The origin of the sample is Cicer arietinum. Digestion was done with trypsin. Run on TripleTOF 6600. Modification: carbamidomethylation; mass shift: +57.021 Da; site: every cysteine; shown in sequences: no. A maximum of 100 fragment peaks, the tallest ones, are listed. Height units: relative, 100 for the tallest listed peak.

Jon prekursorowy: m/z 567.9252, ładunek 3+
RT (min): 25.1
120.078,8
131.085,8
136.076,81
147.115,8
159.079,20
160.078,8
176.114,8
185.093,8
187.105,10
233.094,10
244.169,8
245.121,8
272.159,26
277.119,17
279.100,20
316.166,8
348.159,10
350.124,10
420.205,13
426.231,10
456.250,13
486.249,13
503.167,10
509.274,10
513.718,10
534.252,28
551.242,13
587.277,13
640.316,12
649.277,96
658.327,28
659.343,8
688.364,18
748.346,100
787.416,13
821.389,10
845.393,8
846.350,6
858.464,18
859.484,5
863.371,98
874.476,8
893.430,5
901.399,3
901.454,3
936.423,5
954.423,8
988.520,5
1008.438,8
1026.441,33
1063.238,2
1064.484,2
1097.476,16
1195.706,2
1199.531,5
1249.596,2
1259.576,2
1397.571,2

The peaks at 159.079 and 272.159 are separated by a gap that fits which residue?
The distance between the peaks is 113.080, which fits the residue mass of leucine or isoleucine (L/I), 113.084.

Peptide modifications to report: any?
No, none.

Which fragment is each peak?
147.115 is y1, 420.205 is y4, 534.252 is y5, 649.277 is y6, 748.346 is y7, 863.371 is y8, 1026.441 is y9, 513.718 is y9^2, 1097.476 is y10, 159.079 is b2, 272.159 is b3, 954.423 is b9, 846.350 is y8-NH3, 1008.438 is y9-H2O, 587.277 is b6-H2O, 658.327 is b7-H2O, 821.389 is b8-H2O, 936.423 is b9-H2O, 244.169 is a3, 233.094 is internal-MT, 316.166 is internal-ALM, 136.076 is immonium Y

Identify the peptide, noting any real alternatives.
SALMTTAYDVDNSGEK 99%

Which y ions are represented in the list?
y1, y4, y5, y6, y7, y8, y9 and y10.

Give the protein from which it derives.
Subtilisin-like protease SBT1.4 (LOC101496818, A0A1S2YVA7), residues 569 to 584.

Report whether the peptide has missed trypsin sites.
Missed sites: 0.

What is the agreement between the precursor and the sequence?
That is an error of -1.5 ppm, since the calculated m/z is 567.9261.